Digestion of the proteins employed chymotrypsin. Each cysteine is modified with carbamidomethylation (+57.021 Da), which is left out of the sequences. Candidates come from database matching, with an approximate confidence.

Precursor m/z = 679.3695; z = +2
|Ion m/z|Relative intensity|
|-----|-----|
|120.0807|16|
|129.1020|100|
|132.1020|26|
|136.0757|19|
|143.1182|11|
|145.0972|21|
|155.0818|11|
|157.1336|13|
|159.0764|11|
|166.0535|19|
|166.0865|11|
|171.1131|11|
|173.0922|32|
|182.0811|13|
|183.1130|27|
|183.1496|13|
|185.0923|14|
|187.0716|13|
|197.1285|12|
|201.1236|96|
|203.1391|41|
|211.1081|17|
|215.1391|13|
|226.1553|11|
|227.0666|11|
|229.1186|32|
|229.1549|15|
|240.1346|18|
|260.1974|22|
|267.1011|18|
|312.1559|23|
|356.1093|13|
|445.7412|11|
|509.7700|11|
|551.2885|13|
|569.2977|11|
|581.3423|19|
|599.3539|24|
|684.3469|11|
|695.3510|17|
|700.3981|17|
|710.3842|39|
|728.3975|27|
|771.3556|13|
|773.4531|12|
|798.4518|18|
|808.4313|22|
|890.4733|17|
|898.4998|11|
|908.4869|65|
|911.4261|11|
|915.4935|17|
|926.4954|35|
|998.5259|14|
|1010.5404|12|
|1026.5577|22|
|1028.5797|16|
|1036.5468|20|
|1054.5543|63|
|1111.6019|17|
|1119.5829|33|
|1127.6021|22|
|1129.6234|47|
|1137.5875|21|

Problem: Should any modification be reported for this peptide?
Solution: The answer is no.

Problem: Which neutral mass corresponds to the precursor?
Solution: It is 1356.724 Da, since (m/z − 1.00728) × 2 gives that value.

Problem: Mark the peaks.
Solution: 132.10 y1 +L, 203.14 y2 +A, 915.49 y8, 1028.58 y9 +L, 1129.62 y10 +T, 229.12 b2 +EV, 599.35 b5 +TLR, 728.40 b6 +E, 926.50 b8 +PT, 1054.55 b9 +Q, 211.11 b2-H2O, 312.16 b3-H2O, 581.34 b5-H2O, 710.38 b6-H2O, 908.49 b8-H2O, 1036.55 b9-H2O, 1137.59 b10-H2O, 569.30 b10-H2O++, 201.12 a2, 700.40 a6, 898.50 a8, 1026.56 a9, 145.10 int TA-CO, 155.08 int TA-H2O, 173.09 int TA, 197.13 int TL-H2O, 215.14 int TL

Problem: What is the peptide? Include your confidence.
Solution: EVTLREPTQTAL
Match confidence: very strong, 99%

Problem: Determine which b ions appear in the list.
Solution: b2, b5, b6, b8 and b9.